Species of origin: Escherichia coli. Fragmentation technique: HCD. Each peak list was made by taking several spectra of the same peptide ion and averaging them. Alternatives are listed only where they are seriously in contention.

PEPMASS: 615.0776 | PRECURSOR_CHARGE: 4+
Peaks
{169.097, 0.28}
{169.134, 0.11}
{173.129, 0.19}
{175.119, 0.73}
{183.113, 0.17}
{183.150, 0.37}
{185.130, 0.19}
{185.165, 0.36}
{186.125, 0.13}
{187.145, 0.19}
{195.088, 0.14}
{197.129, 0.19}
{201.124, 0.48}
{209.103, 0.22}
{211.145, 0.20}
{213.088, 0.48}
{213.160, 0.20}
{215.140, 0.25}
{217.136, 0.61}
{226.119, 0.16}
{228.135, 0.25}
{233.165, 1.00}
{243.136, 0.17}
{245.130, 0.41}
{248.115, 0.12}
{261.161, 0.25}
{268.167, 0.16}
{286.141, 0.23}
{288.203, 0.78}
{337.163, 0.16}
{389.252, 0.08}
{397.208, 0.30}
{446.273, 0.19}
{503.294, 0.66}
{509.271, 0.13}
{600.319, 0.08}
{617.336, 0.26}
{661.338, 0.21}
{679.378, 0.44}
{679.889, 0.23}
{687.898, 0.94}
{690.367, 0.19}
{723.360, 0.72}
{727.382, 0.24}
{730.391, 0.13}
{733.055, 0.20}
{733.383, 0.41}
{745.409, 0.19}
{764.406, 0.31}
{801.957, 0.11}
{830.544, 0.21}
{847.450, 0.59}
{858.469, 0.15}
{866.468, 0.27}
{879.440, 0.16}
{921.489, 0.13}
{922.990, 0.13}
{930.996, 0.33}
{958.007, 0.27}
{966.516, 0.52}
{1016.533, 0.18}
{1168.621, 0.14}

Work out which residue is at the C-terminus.
R = arginine.

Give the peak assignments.
* 175.119 = y(1)
* 185.130 = LA internal
* 186.125 = y(3)-H2O 2+
* 187.145 = TL-CO internal
* 195.088 = GH internal
* 197.129 = TL-H2O internal
* 209.103 = HA internal
* 215.140 = TL internal
* 233.165 = a(2)
* 243.136 = EL internal
* 261.161 = b(2)
* 288.203 = y(2)
* 337.163 = AGHA internal
* 389.252 = y(3)
* 446.273 = y(4)
* 503.294 = y(5)
* 617.336 = y(6)
* 679.378 = y(12)-NH3 2+
* 679.889 = y(12)-NH3 2+ isotope
* 687.898 = y(12) 2+
* 733.055 = y(20) 3+
* 733.383 = y(20) 3+ isotope
* 745.409 = y(13) 2+
* 764.406 = y(7)
* 801.957 = y(14) 2+
* 847.450 = b(15) 2+
* 866.468 = y(15) 2+
* 879.440 = y(8)
* 930.996 = y(16) 2+
* 958.007 = y(17)-NH3 2+
* 966.516 = y(17) 2+

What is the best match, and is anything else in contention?
* FLAGHAEELDLRLIDFNGGTLR: confident, 99%